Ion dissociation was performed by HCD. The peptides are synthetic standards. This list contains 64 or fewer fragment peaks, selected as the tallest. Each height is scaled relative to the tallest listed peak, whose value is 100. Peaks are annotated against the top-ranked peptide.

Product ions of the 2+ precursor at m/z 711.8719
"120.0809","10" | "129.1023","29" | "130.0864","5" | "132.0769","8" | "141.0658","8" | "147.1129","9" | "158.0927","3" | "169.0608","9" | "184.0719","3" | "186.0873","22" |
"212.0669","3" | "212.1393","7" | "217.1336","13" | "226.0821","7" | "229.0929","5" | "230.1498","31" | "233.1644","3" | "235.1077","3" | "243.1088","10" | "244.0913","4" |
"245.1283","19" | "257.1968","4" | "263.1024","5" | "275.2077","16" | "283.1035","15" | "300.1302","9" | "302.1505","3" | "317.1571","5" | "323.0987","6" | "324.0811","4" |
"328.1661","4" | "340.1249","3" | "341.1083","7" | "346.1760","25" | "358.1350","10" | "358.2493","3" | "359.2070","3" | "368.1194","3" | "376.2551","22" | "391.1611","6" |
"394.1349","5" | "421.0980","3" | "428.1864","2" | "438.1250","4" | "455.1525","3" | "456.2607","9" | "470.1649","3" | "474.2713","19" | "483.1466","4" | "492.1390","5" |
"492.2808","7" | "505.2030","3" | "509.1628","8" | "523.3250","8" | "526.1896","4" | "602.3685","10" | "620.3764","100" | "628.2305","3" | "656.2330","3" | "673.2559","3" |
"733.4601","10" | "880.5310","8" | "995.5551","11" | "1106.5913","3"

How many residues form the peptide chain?
Residue count: 12.

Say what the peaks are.
120.0809 immonium F; 129.1023 y_1-18; 130.0864 y_1-17; 147.1129 y_1; 158.0927 a_2; 169.0608 b_2-17; 186.0873 b_2; 212.1393 internal TK-18; 217.1336 internal PF-28; 229.0929 internal NN; 230.1498 internal TK; 235.1077 internal DF-28; 243.1088 internal NQ; 244.0913 internal QD; 245.1283 internal PF; 257.1968 y_2-18; 263.1024 internal DF; 275.2077 y_2; 283.1035 b_3-17; 300.1302 b_3; 328.1661 internal PFT-18; 346.1760 internal PFT; 358.1350 internal NQD; 376.2551 y_3; 391.1611 internal QDF; 428.1864 b_4; 474.2713 internal PFTK; 505.2030 internal NQDF; 523.3250 y_4; 526.1896 b_5-17; 602.3685 y_5-18; 620.3764 y_5; 673.2559 b_6-17; 733.4601 y_6; 880.5310 y_7; 995.5551 y_8; 1106.5913 y_9-17

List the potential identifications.
ANNQDFIPFTKK (prob. 0.99)

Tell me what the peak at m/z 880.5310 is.
The ion y_7 accounts for m/z 880.5310: the last 7 residues (FIPFTKK), charge 1+.